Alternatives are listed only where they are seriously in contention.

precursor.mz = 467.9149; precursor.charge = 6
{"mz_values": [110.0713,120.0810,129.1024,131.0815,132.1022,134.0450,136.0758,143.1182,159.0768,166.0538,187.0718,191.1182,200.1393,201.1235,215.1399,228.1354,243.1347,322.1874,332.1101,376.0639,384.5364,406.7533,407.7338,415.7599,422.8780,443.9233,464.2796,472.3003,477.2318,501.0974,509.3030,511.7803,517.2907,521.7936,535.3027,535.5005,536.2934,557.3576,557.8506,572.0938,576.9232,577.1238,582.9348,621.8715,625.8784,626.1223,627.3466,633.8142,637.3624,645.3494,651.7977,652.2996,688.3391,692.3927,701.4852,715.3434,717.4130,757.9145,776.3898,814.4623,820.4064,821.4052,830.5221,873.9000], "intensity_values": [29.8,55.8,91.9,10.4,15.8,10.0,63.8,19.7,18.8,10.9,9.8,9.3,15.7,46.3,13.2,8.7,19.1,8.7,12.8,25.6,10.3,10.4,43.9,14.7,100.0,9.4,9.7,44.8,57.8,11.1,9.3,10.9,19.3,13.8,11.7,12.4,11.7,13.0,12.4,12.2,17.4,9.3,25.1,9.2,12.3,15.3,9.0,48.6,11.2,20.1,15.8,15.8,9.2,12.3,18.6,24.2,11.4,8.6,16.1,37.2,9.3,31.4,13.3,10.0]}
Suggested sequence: RRGATELTHEDYMEGILEVQAKKK
Probability correct: 90%
PTMs: none | Theoretical neutral mass: 2801.4494 Da | Precursor error: -1.3 ppm | Bonds covered: 9 of 23 | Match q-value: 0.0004 | Organism: Homo sapiens
Identified fragments:
830.52 → y(7)
415.76 → y(7) 2+
472.30 → y(8) 2+
557.36 → y(10) 2+
621.87 → y(11) 2+
511.78 → b(9) 2+
384.54 → b(10) 3+
633.81 → b(11) 2+
422.88 → b(11) 3+
715.34 → b(12) 2+
477.23 → b(12) 3+
873.90 → b(15) 2+
582.93 → b(15) 3+
129.10 → y(1)-H2O
406.75 → y(7)-H2O 2+
110.07 → imm H
136.08 → imm Y

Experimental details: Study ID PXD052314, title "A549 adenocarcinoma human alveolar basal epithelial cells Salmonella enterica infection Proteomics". Species listed for the study: Escherichia coli and Homo sapiens. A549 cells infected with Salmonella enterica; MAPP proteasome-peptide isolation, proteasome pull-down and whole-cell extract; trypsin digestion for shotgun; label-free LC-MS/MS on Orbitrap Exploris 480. Conditions of this sample: strain: A549; material: cells. The workflow contained no protease digestion step. Spectra were recorded on Orbitrap Exploris 480 using HCD fragmentation.